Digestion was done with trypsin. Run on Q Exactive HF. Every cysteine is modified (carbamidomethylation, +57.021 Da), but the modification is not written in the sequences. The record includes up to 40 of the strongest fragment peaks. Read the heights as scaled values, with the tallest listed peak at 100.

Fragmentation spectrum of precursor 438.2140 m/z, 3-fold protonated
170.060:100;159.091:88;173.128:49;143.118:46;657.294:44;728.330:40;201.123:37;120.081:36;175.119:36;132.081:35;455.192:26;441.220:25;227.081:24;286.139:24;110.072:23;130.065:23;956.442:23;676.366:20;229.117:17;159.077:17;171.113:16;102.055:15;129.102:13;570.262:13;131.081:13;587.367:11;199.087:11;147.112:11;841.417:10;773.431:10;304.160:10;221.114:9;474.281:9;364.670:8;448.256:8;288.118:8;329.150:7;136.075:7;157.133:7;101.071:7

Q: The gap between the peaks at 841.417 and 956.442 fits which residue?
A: The residue matching the gap of 115.025 is aspartate (D), residue mass 115.027.

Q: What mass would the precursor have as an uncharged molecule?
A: 1311.620 Da [(m/z − 1.00728) × 3].

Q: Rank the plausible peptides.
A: WGIDLASEHER - 0.99

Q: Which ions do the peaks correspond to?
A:
imm. E: 102.055
imm. H: 110.072
imm. W: 159.091
y1: 175.119
y3++: 221.114
internal-GID: 286.139
internal-ASE: 288.118
y2: 304.160
y5++: 329.150
y6++: 364.670
y3: 441.220
y4: 570.262
y5: 657.294
y6: 728.330
y7: 841.417
y8: 956.442

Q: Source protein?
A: asparagine--tRNA ligase (LOC100804064, I1KPU2), residues 434 to 444 (shared; other genes: 2).

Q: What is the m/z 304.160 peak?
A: m/z 304.160 is labelled y2, which refers to the last 2 residues (ER), charge 1+.

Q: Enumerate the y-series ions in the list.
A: y1, y2, y3, y4, y5, y6, y7 and y8.